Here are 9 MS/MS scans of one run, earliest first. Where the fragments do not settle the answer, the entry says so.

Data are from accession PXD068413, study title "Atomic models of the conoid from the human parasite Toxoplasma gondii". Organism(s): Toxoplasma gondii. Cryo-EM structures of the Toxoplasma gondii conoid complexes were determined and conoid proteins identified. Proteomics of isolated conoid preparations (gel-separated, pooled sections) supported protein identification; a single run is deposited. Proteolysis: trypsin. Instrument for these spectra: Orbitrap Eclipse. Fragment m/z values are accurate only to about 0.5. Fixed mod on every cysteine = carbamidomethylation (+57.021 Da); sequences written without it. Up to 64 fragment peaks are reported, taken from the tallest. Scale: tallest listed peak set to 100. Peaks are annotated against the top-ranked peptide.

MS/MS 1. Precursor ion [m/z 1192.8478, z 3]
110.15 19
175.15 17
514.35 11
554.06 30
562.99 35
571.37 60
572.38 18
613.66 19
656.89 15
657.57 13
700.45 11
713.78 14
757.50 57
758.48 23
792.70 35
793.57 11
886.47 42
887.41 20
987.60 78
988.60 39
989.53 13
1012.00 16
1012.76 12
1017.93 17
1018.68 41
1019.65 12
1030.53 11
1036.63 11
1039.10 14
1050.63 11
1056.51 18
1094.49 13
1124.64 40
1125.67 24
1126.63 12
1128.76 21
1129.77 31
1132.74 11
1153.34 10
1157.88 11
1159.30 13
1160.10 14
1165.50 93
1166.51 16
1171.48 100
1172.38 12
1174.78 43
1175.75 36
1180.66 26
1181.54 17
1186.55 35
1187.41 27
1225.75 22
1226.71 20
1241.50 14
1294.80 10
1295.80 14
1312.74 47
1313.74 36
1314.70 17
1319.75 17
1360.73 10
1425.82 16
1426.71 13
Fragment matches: 175.15 -> y1+, 514.35 -> y4+, 571.37 -> y5+, 700.45 -> y6+, 757.50 -> y7+, 886.47 -> y8+, 987.60 -> y9+, 1124.64 -> y10+, 562.99 -> y10++, 1225.75 -> y11+, 613.66 -> y11++, 1312.74 -> y12+, 656.89 -> y12++, 1425.82 -> y13+, 792.70 -> y15++, 1128.76 -> y22++, 1241.50 -> y24++, 1039.10 -> y29+++, 1094.49 -> b9+, 1294.80 -> b24++, 1186.55 -> precursor-H2O+++, 110.15 -> immonium H, 572.38 -> y5+ 13C, 758.48 -> y7+ 13C, 887.41 -> y8+ 13C, 988.60 -> y9+ 13C, 1125.67 -> y10+ 13C, 1226.71 -> y11+ 13C, 1313.74 -> y12+ 13C, 1426.71 -> y13+ 13C
Peptide call: ETDDSNEM[Oxidation]RPQGPSTQSDSALSTHTEGEGPQNR isolated at M+2
Reliability: fairly confident
Molecular formula: C139H220N46O63S | Share of listed intensity explained: 52%

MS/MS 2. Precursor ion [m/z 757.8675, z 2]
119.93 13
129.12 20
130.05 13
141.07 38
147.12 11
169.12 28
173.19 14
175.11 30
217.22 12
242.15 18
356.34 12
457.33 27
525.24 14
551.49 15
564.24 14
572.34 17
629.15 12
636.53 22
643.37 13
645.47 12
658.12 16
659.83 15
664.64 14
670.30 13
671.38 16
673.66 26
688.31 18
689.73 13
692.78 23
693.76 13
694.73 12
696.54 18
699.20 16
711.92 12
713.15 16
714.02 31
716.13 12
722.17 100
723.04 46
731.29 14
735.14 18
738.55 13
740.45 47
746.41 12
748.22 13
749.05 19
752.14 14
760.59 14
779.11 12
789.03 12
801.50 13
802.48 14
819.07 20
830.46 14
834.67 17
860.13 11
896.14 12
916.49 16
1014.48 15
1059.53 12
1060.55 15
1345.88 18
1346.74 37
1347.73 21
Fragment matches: 147.12 -> y1+, 457.33 -> y4+, 572.34 -> y5+, 801.50 -> y7+, 916.49 -> y8+, 1346.74 -> y12+, 722.17 -> y13++, 169.12 -> b2+, 129.12 -> y1-H2O+, 670.30 -> y6-NH3+, 141.07 -> a2+, 749.05 -> precursor-H2O++, 1347.73 -> y12+ 13C
Peptide call: APPFSVDNN[Deamidated]DGRPK
Reliability: fairly confident
Also possible: APPFSVDN[Deamidated]NDGRPK [doubtful]
Molecular formula: C65H99N19O23 | Mass error: +2.9 ppm | Share of listed intensity explained: 30%

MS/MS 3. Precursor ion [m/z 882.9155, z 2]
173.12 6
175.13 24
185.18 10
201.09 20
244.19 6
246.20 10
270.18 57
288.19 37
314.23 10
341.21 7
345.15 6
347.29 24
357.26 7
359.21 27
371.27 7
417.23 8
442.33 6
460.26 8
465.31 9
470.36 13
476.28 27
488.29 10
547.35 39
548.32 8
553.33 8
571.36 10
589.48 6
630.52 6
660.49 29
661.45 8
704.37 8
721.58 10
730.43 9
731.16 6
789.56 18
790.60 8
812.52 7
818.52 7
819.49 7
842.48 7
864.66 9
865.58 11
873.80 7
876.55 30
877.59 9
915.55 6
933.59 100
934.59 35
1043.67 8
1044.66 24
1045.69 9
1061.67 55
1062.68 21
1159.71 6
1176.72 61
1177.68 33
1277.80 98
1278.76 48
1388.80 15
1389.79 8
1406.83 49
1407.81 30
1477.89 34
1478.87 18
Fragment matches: 246.20 -> y2+, 347.29 -> y3+, 476.28 -> y4+, 547.35 -> y5+, 660.49 -> y6+, 789.56 -> y7+, 876.55 -> y8+, 933.59 -> y9+, 1061.67 -> y10+, 1176.72 -> y11+, 1277.80 -> y12+, 1406.83 -> y13+, 1477.89 -> y14+, 288.19 -> b3+, 359.21 -> b4+, 488.29 -> b5+, 589.48 -> b6+, 704.37 -> b7+, 915.55 -> y9-H2O+, 1043.67 -> y10-H2O+, 1044.66 -> y10-NH3+, 1159.71 -> y11-NH3+, 630.52 -> y12-H2O++, 1388.80 -> y13-H2O+, 730.43 -> y14-H2O++, 270.18 -> b3-H2O+, 341.21 -> b4-H2O+, 470.36 -> b5-H2O+, 571.36 -> b6-H2O+, 460.26 -> a5+, 175.13 -> b2+ or y1+, 548.32 -> y5+ 13C, 661.45 -> y6+ 13C, 790.60 -> y7+ 13C, 877.59 -> y8+ 13C, 934.59 -> y9+ 13C, 1045.69 -> y10-NH3+ 13C, 1062.68 -> y10+ 13C, 1177.68 -> y11+ 13C, 1278.76 -> y12+ 13C, 1407.81 -> y13+ 13C, 1478.87 -> y14+ 13C
Peptide call: SSIAETDQGSELAETAR
Reliability: confident
Molecular formula: C70H117N21O32 | Mass error: -0.5 ppm | Share of listed intensity explained: 86%

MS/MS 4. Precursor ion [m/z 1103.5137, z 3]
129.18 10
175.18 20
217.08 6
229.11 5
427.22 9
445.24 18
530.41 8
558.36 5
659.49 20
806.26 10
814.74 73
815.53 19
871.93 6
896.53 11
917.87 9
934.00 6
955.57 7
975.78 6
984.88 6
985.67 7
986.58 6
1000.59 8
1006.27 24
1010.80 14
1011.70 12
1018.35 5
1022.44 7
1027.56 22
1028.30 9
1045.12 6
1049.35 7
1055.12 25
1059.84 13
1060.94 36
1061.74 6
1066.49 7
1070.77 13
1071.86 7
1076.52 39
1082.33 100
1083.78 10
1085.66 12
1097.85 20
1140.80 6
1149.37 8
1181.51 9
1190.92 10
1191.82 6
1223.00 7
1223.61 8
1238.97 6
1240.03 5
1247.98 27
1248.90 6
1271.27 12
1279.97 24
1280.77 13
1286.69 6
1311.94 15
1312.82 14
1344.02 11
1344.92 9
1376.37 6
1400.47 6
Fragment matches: 1018.35 -> b21++, 1181.51 -> b24++, 985.67 -> b12-H2O+, 975.78 -> a12+, 1060.94 -> y10+ or b13+
Peptide call: VSSSSSAPASAAGETCLEREGVNLGDQGGSRDR isolated at M+1
Reliability: tentative

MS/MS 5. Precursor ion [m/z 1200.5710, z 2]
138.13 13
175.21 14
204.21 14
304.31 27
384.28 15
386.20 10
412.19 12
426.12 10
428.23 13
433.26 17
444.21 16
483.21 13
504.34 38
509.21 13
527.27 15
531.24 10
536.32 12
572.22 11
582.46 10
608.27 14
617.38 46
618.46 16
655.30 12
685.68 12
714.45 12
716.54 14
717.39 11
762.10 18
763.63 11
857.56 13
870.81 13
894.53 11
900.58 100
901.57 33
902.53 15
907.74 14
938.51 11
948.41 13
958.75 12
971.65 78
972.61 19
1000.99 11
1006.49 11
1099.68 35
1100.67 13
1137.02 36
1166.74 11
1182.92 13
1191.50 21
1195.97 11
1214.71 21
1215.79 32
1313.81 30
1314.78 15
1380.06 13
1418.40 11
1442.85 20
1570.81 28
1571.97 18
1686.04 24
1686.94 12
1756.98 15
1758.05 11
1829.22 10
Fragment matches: 175.21 -> y1+, 304.31 -> y2+, 433.26 -> y3+, 504.34 -> y4+, 617.38 -> y5+, 716.54 -> y6+, 900.58 -> y8+, 971.65 -> y9+, 1099.68 -> y10+, 1214.71 -> y11+, 1313.81 -> y12+, 1570.81 -> y14+, 1686.04 -> y15+, 1756.98 -> y16+, 572.22 -> b6+, 714.45 -> b8+, 1191.50 -> precursor-H2O++, 618.46 -> y5+ 13C, 901.57 -> y8+ 13C, 972.61 -> y9+ 13C, 1100.67 -> y10+ 13C, 1314.78 -> y12+ 13C, 1571.97 -> y14+ 13C, 1686.94 -> y15+ 13C, 1758.05 -> y16+ 13C
Peptide call: AVDQGTAADEQVDQAPSVLAEER isolated at M+1
Reliability: confident
Molecular formula: C98H159N29O41 | Share of listed intensity explained: 56%

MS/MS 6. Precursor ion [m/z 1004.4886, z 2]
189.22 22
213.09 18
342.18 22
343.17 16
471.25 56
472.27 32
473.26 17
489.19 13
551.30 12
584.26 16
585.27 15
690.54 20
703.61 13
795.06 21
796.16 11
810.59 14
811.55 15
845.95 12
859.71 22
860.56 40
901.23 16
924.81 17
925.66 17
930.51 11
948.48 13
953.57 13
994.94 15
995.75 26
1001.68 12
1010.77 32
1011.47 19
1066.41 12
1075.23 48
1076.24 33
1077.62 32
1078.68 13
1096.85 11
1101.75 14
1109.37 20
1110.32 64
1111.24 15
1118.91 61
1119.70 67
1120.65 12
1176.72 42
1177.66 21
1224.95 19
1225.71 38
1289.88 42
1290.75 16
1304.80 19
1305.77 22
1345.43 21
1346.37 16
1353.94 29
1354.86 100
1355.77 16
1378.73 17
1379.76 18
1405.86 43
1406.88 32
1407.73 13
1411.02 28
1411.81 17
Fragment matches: 948.48 -> y8+, 1077.62 -> y9+, 1176.72 -> y10+, 1304.80 -> y11+, 1405.86 -> y12+, 810.59 -> y14++, 489.19 -> b5+, 213.09 -> b2-NH3+, 471.25 -> b5-H2O+, 584.26 -> b6-H2O+, 703.61 -> b7+ or y12++, 930.51 -> b9+ or y8-H2O+, 994.94 -> precursor-H2O++, 1078.68 -> y9+ 13C, 1177.66 -> y10+ 13C, 1406.88 -> y12+ 13C
Peptide call: DNSATITKVETSYFSSTR isolated at M+1
Reliability: confident
Molecular formula: C85H135N23O33 | Share of listed intensity explained: 24%

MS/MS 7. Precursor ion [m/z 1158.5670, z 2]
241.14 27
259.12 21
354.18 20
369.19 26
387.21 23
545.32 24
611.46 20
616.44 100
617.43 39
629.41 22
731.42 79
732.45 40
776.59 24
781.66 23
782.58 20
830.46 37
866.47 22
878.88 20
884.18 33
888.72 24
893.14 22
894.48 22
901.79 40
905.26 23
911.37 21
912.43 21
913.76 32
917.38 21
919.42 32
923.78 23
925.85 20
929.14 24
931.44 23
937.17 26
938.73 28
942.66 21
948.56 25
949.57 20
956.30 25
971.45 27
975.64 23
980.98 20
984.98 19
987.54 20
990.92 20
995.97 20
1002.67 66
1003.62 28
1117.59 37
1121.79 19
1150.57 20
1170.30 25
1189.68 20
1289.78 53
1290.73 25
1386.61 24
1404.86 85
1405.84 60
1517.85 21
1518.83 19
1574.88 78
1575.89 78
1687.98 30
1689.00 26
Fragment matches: 545.32 -> y5+, 616.44 -> y6+, 731.42 -> y7+, 830.46 -> y8+, 901.79 -> y9+, 1002.67 -> y10+, 1117.59 -> y11+, 1289.78 -> y13+, 1404.86 -> y14+, 1517.85 -> y15+, 1574.88 -> y16+, 1687.98 -> y17+, 629.41 -> b5+, 354.18 -> b3-H2O+, 611.46 -> b5-H2O+, 894.48 -> b8-H2O+, 617.43 -> y6+ 13C, 732.45 -> y7+ 13C, 1003.62 -> y10+ 13C, 1290.73 -> y13+ 13C, 1405.84 -> y14+ 13C, 1518.83 -> y15+ 13C, 1575.89 -> y16+ 13C, 1689.00 -> y17+ 13C
Peptide call: ELEEQLGIDTADTAVN[Deamidated]AAEVAR
Reliability: confident
Molecular formula: C96H158N26O40 | Mass error: +2.8 ppm | Share of listed intensity explained: 53%

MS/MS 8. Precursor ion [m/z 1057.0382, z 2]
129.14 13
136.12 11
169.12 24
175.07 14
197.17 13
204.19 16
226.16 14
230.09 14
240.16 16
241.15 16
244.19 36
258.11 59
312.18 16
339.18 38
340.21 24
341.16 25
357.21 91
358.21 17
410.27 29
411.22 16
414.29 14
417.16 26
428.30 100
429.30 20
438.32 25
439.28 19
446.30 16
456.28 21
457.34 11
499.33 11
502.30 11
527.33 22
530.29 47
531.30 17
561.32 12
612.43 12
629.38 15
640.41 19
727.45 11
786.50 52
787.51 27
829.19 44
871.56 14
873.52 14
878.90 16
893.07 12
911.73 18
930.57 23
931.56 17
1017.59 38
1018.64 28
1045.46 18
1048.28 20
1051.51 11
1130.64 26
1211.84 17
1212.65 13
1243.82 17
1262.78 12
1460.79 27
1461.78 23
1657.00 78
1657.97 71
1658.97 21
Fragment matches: 204.19 -> y2+, 446.30 -> y4+, 561.32 -> y5+, 786.50 -> y7+, 873.52 -> y8+, 930.57 -> y9+, 1017.59 -> y10+, 1130.64 -> y11+, 1243.82 -> y12+, 1460.79 -> y14+, 1657.00 -> y16+, 829.19 -> y16++, 258.11 -> b2+, 357.21 -> b3+, 456.28 -> b4+, 129.14 -> y1-H2O+, 240.16 -> b2-H2O+, 241.15 -> b2-NH3+, 339.18 -> b3-H2O+, 438.32 -> b4-H2O+, 230.09 -> a2+, 428.30 -> a4+ or y4-H2O+, 358.21 -> b3+ 13C, 787.51 -> y7+ 13C, 931.56 -> y9+ 13C, 1018.64 -> y10+ 13C, 1461.78 -> y14+ 13C, 1657.97 -> y16+ 13C
Peptide call: QEVVPVGCLLSGSPQDLEGK isolated at M+1
Reliability: confident
Molecular formula: C90H150N24O32S | Share of listed intensity explained: 59%

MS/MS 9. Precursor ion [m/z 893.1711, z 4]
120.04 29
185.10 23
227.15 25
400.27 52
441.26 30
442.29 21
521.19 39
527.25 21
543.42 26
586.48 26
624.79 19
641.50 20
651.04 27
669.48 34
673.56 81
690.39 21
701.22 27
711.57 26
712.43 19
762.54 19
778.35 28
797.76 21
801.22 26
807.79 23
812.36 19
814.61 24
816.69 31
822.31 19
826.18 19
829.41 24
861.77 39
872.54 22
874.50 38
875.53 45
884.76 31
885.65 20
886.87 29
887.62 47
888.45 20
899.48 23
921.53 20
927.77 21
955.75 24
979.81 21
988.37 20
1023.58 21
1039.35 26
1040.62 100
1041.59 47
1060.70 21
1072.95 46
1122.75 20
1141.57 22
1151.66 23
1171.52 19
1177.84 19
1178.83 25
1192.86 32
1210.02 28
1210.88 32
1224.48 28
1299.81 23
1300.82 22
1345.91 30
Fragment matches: 400.27 -> y3+, 586.48 -> y5+, 814.61 -> y7+, 1040.62 -> y9+, 521.19 -> y9++, 1141.57 -> y10+, 1299.81 -> y12+, 1072.95 -> y20++, 527.25 -> b6+, 1171.52 -> b24++, 701.22 -> y6+ or y13++, 1023.58 -> y19++ or y9-NH3+, 1300.82 -> y12+ 13C
Peptide call: GDAPVSPVSYPPLSGVCTPEASTASTPELDADPQR isolated at M+1
Reliability: fairly confident
Molecular formula: C152H238N40O57S | Share of listed intensity explained: 24%